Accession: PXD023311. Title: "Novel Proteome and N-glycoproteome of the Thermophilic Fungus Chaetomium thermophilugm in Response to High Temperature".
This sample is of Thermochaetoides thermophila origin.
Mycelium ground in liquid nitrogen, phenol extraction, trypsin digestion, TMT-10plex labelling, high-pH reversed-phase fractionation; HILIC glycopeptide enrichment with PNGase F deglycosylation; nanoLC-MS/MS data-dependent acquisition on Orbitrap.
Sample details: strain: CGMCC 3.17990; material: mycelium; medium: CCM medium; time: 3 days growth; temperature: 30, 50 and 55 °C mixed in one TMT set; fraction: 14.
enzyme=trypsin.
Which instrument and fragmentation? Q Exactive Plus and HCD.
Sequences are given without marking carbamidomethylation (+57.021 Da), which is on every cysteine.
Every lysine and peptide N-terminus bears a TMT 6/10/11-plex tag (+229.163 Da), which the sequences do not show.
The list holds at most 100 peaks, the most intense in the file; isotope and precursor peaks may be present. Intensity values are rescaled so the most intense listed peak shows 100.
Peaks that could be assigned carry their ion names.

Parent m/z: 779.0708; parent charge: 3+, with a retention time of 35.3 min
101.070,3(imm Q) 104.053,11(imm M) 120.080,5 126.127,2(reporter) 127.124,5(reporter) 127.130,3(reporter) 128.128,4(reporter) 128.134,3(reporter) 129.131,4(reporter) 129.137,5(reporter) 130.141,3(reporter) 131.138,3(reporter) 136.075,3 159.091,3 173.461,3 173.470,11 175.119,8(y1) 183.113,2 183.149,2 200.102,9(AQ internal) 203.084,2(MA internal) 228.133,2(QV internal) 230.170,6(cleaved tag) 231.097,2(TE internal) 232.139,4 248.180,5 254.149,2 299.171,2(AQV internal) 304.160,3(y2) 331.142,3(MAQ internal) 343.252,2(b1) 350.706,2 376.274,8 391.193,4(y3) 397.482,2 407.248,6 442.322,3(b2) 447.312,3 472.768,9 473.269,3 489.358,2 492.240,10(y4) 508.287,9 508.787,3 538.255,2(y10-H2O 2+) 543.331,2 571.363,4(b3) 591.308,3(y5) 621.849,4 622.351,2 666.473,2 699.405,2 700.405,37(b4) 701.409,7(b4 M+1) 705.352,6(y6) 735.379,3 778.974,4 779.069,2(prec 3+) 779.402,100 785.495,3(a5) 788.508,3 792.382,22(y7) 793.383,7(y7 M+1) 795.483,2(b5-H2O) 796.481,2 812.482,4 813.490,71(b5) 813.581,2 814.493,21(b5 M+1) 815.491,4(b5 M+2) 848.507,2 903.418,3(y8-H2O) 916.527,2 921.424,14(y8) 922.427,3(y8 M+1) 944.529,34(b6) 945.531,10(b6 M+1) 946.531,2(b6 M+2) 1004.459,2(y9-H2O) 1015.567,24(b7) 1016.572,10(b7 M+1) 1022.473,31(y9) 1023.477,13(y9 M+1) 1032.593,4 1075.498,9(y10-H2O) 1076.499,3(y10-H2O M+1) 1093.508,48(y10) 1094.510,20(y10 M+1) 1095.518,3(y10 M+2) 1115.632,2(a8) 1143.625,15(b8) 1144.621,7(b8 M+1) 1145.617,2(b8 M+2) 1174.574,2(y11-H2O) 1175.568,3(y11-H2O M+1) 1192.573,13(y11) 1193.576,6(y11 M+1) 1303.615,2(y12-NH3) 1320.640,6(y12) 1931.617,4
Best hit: LVEELMAQVATESNVTSER
Reliability: confident, 99%
Also possible: nothing close
Molecular formula: C95[13C]4H168N25[15N]O36S
Calculated monoisotopic mass: 2334.1940 Da
Precursor error: -1.5 ppm
Intensity explained: 72%
Backbone bonds with an ion: 18 of 18
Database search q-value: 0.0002
Protein: Serine-threonine rich protein (CTHT_0037230, G0S7W5)
Residues: 429-447
Protein's organism: Chaetomium thermophilum
Stretches of unproven order: none